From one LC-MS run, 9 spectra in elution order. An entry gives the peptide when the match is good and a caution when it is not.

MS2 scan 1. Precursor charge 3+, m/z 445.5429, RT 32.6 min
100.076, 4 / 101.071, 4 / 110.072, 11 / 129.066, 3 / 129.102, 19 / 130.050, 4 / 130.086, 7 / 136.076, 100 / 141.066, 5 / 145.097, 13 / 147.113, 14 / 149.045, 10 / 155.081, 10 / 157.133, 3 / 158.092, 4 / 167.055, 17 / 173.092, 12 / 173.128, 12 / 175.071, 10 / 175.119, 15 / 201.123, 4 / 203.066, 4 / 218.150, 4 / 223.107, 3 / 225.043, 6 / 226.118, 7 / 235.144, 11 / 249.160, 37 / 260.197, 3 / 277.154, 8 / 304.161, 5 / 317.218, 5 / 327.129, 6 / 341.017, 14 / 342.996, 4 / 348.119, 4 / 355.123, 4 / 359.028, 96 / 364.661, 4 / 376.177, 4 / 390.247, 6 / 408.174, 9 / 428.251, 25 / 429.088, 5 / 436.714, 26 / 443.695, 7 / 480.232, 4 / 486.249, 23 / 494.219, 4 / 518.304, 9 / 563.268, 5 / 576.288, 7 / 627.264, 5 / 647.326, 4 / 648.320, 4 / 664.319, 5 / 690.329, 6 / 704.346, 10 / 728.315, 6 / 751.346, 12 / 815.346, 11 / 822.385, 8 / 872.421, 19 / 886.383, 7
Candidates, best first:
- YLATASTM[Oxidation]D[Dehydrated]HAR: 0.70
Precursor neutral mass: 1333.607 Da
Identified fragments: 136.076 is imm(Y), 249.160 is a2, 175.119 is y1, 751.346 is y7-CH4SO, 110.072 is imm(H), 815.346 is y7, 408.174 is y7^2, 822.385 is y8-CH4SO, 277.154 is b2, 886.383 is y8, 443.695 is y8^2, 728.315 is y6, 664.319 is y6-CH4SO, 563.268 is y5-CH4SO, 627.264 is y5, 494.219 is y9^2, 364.661 is y6^2, 480.232 is y4, 376.177 is y7-CH4SO^2, 158.092 is y1-NH3

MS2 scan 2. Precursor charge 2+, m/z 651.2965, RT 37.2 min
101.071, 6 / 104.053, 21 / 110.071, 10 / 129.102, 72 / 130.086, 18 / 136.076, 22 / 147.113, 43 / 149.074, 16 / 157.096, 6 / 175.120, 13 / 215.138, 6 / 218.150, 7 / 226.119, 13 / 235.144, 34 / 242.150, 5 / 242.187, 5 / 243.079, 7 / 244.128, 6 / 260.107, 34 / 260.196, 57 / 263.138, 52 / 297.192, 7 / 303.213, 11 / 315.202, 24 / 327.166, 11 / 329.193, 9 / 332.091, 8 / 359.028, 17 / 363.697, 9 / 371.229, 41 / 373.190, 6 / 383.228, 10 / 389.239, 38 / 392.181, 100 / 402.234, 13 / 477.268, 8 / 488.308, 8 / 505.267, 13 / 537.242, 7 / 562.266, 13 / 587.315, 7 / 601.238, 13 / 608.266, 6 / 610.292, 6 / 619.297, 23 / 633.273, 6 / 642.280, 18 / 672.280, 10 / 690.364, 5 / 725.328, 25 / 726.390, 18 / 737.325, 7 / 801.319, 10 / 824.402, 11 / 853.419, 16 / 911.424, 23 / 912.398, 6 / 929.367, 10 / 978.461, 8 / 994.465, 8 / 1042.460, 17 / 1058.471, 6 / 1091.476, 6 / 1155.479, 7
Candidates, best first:
- [Formyl]-KSM[Oxidation]SVYC[Carbamidomethyl]SPAK: 0.70
- KS[Formyl]M[Oxidation]SVYC[Carbamidomethyl]SPAK: 0.10
- K[Formyl]SM[Oxidation]SVYC[Carbamidomethyl]SPAK: 0.10
The peaks do not settle the modification site.
Precursor neutral mass: 1300.578 Da
Identified fragments for the first candidate: 129.102 is a1, 147.113 is y1, 725.328 is y6, 315.202 is y3, 619.297 is p-CH4SO^2, 911.424 is y8, 136.076 is imm(Y), 104.053 is imm(M), 130.086 is y1-NH3, 226.119 is b2-H2O, 562.266 is y5, 402.234 is y4, 327.166 is b3-CH4SO, 824.402 is y7, 994.465 is y9-CH4SO, 297.192 is y3-H2O, 218.150 is y2, 1155.479 is b10, 1091.476 is b10-CH4SO, 157.096 is b1, 244.128 is b2, 1058.471 is y9

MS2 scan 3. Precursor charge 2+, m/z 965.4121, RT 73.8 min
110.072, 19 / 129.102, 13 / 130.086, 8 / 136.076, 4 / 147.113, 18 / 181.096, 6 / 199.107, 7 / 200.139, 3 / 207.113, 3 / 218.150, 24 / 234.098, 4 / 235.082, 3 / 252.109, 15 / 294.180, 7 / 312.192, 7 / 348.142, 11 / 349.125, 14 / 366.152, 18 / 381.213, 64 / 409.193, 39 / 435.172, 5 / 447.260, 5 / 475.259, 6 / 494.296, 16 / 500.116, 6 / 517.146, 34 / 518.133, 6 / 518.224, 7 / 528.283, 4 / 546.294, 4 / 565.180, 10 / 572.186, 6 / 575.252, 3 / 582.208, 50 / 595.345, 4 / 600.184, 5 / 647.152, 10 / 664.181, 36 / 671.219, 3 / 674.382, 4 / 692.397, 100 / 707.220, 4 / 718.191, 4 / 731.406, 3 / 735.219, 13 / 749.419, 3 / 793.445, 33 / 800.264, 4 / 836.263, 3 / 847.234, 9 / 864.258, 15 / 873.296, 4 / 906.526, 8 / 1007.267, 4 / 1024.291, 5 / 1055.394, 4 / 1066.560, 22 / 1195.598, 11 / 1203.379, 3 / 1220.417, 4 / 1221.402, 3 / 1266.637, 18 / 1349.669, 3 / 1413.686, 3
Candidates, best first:
- HNNC[Trioxidation]M[Oxidation]AEC[Carbamidomethyl]LTPTIYAK: 0.85
Modifications: trioxidation on C4, oxidation on M5 and carbamidomethylation on C8
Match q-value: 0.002
Precursor neutral mass: 1928.810 Da
Identified fragments: 692.397 is y6, 381.213 is y3, 664.181 is b5, 517.146 is b4, 793.445 is y7, 218.150 is y2, 1066.560 is y9, 110.072 is imm(H), 366.152 is b3, 147.113 is y1, 1266.637 is y11, 494.296 is y4, 252.109 is b2, 864.258 is b7, 349.125 is b3-NH3, 735.219 is b6, 129.102 is y1-H2O, 348.142 is b3-H2O, 1195.598 is y10, 647.152 is b5-NH3, 847.234 is b7-NH3, 906.526 is y8, 130.086 is y1-NH3, 312.192 is internal LTP, 294.180 is internal LTP-H2O, 199.107 is internal TP, 181.096 is internal TP-H2O, 500.116 is b4-NH3, 1024.291 is b8, 600.184 is b5-CH4SO, 546.294 is internal PTIYA, 595.345 is y5, 234.098 is b2-H2O, 707.220 is a6, 800.264 is b7-CH4SO, 674.382 is y6-H2O, 1007.267 is b8-NH3, 136.076 is imm(Y), 1220.417 is b10-H2O, 718.191 is b6-NH3, 1349.669 is y12-CH4SO, 1221.402 is b10-NH3, 1413.686 is y12, 836.263 is a7, 200.139 is y2-H2O, 671.219 is b6-CH4SO, 235.082 is b2-NH3

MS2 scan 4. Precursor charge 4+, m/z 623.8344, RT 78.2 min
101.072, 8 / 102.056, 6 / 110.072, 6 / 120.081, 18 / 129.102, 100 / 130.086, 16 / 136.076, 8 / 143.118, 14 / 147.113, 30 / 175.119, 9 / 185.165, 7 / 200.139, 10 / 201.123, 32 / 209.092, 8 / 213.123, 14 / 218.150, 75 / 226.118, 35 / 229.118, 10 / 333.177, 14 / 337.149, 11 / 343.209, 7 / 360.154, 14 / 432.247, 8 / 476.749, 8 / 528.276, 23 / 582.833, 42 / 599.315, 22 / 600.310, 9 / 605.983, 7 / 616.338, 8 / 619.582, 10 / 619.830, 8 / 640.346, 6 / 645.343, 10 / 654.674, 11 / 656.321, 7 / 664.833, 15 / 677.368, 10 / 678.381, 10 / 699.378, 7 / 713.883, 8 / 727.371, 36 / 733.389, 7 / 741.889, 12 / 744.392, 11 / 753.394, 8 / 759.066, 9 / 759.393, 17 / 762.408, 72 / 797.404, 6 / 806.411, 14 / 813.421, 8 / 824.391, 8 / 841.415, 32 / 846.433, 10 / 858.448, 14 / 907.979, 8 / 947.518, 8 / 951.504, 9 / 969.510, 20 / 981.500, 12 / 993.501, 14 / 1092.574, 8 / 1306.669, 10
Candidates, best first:
- ERIEAQNKPFDAK[Methyl]SSVFVVDAK: 0.85
Modifications: methylation on K13
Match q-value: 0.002
Precursor neutral mass: 2491.308 Da
Identified fragments: 129.102 is y1-H2O, 218.150 is y2, 762.408 is y14^2, 582.833 is y11^2, 727.371 is b6, 841.415 is b7, 201.123 is y2-NH3, 147.113 is y1, 528.276 is b4, 599.315 is b5, 969.510 is b8, 120.081 is imm(F), 130.086 is y1-NH3, 664.833 is b11^2, 806.411 is b14-NH3^2, 360.154 is internal PFD, 858.448 is b15^2, 333.177 is y3, 981.500 is b17^2, 654.674 is b17^3, 678.381 is y6, 619.582 is p-NH3^4, 200.139 is y2-H2O, 951.504 is y9, 759.066 is b20^3, 101.072 is imm(Q), 947.518 is y17^2, 907.979 is b16^2, 619.830 is p-NH3^4 isotope, 432.247 is y4, 713.883 is y13^2, 476.749 is b8-NH3^2, 824.391 is b7-NH3, 753.394 is y14-H2O^2, 813.421 is a7, 699.378 is a6, 656.321 is b11-NH3^2, 640.346 is y12^2, 102.056 is a1

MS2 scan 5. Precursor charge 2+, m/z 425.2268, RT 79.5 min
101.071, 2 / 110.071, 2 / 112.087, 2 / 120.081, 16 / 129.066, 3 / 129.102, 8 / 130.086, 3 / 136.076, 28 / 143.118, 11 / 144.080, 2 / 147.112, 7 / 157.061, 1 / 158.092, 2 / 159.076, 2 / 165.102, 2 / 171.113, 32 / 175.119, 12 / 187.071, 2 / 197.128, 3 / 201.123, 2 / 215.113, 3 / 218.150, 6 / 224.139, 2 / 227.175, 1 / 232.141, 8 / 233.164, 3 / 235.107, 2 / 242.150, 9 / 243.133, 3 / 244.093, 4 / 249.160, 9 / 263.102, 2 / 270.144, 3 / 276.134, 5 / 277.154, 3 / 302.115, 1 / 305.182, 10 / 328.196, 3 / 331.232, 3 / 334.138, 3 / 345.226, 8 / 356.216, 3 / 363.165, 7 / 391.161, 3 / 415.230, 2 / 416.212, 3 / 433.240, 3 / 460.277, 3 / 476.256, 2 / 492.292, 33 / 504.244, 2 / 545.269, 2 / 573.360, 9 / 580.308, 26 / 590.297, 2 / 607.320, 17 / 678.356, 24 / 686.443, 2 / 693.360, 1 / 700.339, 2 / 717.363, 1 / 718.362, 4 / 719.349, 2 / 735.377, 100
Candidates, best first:
- [Formyl]-AGIFQSAK: 0.85
Modifications: formylation on the N-terminus
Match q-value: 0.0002
Precursor neutral mass: 848.439 Da
Identified fragments: 580.308 is y5, 120.081 is imm(F), 305.182 is y3, 242.150 is a3, 129.102 is y1-H2O, 147.112 is y1, 218.150 is y2, 270.144 is b3, 416.212 is y4-NH3, 130.086 is y1-NH3, 129.066 is a2, 433.240 is y4, 101.071 is imm(Q), 201.123 is y2-NH3, 415.230 is y4-H2O, 545.269 is b5, 157.061 is b2

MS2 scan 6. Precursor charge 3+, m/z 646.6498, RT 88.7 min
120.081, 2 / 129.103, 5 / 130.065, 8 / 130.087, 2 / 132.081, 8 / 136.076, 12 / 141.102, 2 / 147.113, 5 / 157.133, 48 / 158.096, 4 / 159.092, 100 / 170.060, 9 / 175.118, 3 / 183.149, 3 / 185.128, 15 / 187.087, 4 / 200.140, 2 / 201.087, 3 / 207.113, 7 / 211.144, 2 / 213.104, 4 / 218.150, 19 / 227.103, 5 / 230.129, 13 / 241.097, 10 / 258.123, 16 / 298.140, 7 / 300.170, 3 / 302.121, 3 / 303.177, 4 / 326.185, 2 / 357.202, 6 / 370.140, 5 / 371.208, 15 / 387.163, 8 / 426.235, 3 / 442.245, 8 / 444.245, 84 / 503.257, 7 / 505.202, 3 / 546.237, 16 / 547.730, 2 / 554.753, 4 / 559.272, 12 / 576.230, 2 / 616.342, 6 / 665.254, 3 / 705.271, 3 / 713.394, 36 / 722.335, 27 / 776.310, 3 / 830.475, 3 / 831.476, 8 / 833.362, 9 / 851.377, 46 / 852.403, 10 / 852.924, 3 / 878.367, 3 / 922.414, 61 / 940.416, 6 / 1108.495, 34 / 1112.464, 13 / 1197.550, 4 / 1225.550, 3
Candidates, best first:
- AYTGREFDD[Carbamidomethyl]LPLAEQR: 0.30
- [Carbamidomethyl]-AYTGREFDDLPLAEQR: 0.05
The peaks do not settle the modification site.
Precursor neutral mass: 1936.928 Da
Identified fragments for the first candidate: 922.414 is b8-H2O, 713.394 is y6, 1112.464 is b9, 136.076 is imm(Y), 503.257 is y4, 207.113 is a2, 940.416 is b8, 616.342 is y5, 357.202 is y6^2, 303.177 is y2, 1197.550 is a10, 175.118 is y1, 1225.550 is b10, 120.081 is imm(F), 547.730 is b9-H2O^2

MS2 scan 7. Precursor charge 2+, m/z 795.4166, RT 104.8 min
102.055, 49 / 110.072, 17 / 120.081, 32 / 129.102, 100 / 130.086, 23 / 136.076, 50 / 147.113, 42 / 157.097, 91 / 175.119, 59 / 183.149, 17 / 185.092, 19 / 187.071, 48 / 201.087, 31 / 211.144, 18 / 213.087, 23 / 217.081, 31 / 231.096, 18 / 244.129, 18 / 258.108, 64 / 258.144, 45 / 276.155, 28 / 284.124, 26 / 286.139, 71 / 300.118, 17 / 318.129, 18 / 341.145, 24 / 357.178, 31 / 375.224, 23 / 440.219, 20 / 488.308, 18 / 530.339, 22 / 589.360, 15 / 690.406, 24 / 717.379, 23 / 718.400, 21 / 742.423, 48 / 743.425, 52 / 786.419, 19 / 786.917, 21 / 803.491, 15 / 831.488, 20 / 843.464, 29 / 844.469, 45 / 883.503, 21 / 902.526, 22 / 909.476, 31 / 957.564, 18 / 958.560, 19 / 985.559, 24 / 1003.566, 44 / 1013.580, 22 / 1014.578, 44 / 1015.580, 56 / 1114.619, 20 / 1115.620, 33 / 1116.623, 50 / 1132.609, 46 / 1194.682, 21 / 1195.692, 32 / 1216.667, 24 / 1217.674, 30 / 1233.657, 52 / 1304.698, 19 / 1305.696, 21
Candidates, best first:
- VGEATETALT[Formyl]TLVEK: 0.75
- VGEATETALTT[Formyl]LVEK: 0.05
- VGEATET[Formyl]ALTTLVEK: 0.05
The peaks do not settle the modification site.
Precursor neutral mass: 1588.819 Da
Identified fragments for the first candidate: 129.102 is a2, 157.097 is b2, 286.139 is b3, 258.108 is internal GEA, 1233.657 is y11, 102.055 is imm(E), 187.071 is internal GE, 1132.609 is y10, 258.144 is a3, 1003.566 is y9, 147.113 is y1, 357.178 is b4, 201.087 is internal EA, 276.155 is y2, 985.559 is y9-H2O, 375.224 is y3, 130.086 is y1-NH3, 213.087 is internal TE-H2O, 717.379 is y13^2, 902.526 is y8, 718.400 is y6, 786.917 is p-H2O^2 isotope, 1305.696 is y12 isotope, 440.219 is b5-H2O, 831.488 is y7, 1304.698 is y12, 786.419 is p-H2O^2, 488.308 is y4, 231.096 is internal TE, 589.360 is y5

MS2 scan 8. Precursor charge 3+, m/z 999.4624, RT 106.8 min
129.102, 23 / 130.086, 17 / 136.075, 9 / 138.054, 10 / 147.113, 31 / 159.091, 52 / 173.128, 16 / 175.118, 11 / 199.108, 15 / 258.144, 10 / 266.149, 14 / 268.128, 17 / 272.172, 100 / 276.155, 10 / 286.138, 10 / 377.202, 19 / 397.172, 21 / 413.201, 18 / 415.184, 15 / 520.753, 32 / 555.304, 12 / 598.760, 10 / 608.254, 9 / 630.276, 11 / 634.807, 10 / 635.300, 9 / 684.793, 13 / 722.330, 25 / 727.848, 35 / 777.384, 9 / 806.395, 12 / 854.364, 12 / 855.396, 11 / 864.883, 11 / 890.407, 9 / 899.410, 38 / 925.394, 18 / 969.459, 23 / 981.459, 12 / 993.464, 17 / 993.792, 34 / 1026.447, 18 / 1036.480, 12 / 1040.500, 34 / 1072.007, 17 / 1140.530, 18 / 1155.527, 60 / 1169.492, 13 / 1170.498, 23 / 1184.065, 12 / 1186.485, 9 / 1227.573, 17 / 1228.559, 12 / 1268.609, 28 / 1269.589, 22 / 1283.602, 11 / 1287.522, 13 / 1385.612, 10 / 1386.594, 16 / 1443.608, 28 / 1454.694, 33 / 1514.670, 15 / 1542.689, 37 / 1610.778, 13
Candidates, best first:
- [Formyl]-VASEQSSHATC[Carbamidomethyl]TVGVWIDAGSRYETEK: 0.85
Modifications: formylation on the N-terminus and carbamidomethylation on C11
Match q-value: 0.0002
Precursor neutral mass: 2995.365 Da
Identified fragments: 1155.527 is y10, 159.091 is imm(W), 1542.689 is b15, 727.848 is y12^2, 993.792 is p-NH3^3, 1040.500 is y9, 1454.694 is y12, 520.753 is y9^2, 147.113 is y1, 1268.609 is y11, 1443.608 is b14, 969.459 is y8, 129.102 is y1-H2O, 397.172 is b4-H2O, 377.202 is y3, 925.394 is b9, 1140.530 is y20^2, 1026.447 is b10, 130.086 is y1-NH3, 1072.007 is y19^2, 993.464 is p-H2O^3, 268.128 is b3-H2O, 1227.573 is y22^2, 1386.594 is b13, 199.108 is b2, 415.184 is b4, 1610.778 is y14, 684.793 is b13-H2O^2, 1287.522 is b12, 854.364 is b8, 1184.065 is y21^2, 1036.480 is y18^2, 864.883 is b16^2, 630.276 is b6, 634.807 is y11^2, 276.155 is y2, 258.144 is a3, 286.138 is b3, 1186.485 is b11, 777.384 is y13^2, 136.075 is imm(Y)

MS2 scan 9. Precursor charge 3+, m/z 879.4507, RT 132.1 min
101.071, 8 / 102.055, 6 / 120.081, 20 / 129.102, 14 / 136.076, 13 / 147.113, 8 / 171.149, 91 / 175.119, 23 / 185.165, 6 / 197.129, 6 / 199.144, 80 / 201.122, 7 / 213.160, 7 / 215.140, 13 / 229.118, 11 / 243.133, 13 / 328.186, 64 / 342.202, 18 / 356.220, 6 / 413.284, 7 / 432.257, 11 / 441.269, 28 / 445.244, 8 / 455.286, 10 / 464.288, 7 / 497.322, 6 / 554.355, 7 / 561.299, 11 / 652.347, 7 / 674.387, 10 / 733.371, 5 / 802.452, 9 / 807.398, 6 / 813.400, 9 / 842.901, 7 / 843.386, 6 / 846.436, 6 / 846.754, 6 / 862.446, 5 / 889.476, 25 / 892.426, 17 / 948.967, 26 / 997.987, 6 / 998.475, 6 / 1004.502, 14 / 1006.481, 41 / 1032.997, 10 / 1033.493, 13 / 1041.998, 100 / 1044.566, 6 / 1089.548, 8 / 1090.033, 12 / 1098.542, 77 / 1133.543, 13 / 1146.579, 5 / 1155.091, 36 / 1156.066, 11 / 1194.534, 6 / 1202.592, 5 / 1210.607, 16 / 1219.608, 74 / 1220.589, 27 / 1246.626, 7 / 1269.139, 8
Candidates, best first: no peptide assigned
Precursor neutral mass: 2635.330 Da

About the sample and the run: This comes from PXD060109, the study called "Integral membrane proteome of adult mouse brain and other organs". The analysed material came from Mus musculus. Sample details: genotype: wild type; material: skeletal muscle; extract: integral membrane fraction (carbonate-extracted); time: adult. Protein cleavage by trypsin.